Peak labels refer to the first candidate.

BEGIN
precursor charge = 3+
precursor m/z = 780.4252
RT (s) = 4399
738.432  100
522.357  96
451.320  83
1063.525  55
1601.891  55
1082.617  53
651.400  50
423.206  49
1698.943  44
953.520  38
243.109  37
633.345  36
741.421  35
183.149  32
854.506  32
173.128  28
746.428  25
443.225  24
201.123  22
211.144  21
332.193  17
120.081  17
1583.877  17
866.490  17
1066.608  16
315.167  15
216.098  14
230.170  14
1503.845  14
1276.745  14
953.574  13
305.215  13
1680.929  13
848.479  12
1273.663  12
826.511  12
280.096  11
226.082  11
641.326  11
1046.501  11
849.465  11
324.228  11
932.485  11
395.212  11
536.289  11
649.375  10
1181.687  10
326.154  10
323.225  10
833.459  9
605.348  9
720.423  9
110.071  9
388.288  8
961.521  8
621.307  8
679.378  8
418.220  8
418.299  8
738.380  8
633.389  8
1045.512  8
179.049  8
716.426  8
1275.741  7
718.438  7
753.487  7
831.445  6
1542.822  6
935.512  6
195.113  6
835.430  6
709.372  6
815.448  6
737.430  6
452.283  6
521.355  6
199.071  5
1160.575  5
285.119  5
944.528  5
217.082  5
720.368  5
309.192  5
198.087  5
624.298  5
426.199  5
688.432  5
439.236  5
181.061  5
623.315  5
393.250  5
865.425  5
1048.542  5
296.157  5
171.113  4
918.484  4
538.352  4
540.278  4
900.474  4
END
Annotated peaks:
ion	m/z
y(4)	738.43
y(2)	522.36
y(1)	451.32
b(10)	1063.53
y(12)	1601.89
y(3)	651.40
int PPPM	423.21
y(13)	1698.94
y(6)	953.52
int NQ	243.11
int PPPMPI	633.35
int PI-CO	183.15
a(2)	173.13
b(4)	443.23
b(2)	201.12
int PI	211.14
y(12)-H2O	1583.88
y(5)	866.49
y(7)	1066.61
b(3)	315.17
int SQ	216.10
y(9)	1276.75
whole tag	305.22
y(13)-H2O	1680.93
y(5)-H2O	848.48
b(12)	1273.66
b(6)	641.33
b(10)-NH3	1046.50
y(5)-NH3	849.47
int PIL	324.23
b(9)	932.49
int PPMPI	536.29
int PPMPIL	649.38
int PPM	326.15
y(4)-H2O	720.42
int PTPPPM	621.31
b(7)	738.38
y(3)-H2O	633.39
b(10)-H2O	1045.51
y(6)-H2O	935.51
int PP	195.11
b(8)	835.43
int SE-H2O	199.07
b(11)	1160.58
int SE	217.08
b(7)-H2O	720.37
int SQ-H2O	198.09
b(6)-NH3	624.30
b(4)-NH3	426.20
int PMPI	439.24
b(6)-H2O	623.32
b(5)	540.28
Proposed peptides:
  SLNQPTPPPMPILSQSEAK(tmtpro) [confident, 99%]
Molecular formula: C97[13C]7H172N24[15N]2O32S
Calculated mass: 2338.2527 Da
Mass error: +0.4 ppm
Explained intensity: 69%
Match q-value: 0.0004
Protein: Microtubule-actin cross-linking factor 1 (Macf1, D3ZHV2)
Measured neutral mass: 2338.254 Da

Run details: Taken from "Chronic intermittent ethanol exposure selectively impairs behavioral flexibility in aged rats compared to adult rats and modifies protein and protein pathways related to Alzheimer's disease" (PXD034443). Sample: Rattus norvegicus. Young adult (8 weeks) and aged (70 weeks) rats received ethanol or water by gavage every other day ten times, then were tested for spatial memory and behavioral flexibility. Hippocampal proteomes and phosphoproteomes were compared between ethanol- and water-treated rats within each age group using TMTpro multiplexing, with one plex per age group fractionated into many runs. Conditions of this sample: material: hippocampus; time: young adult (8 weeks old at start); tmt mix: ethanol gavage and water gavage rats; fraction: 23. The proteins were cleaved with trypsin. Instrument = Q Exactive HF.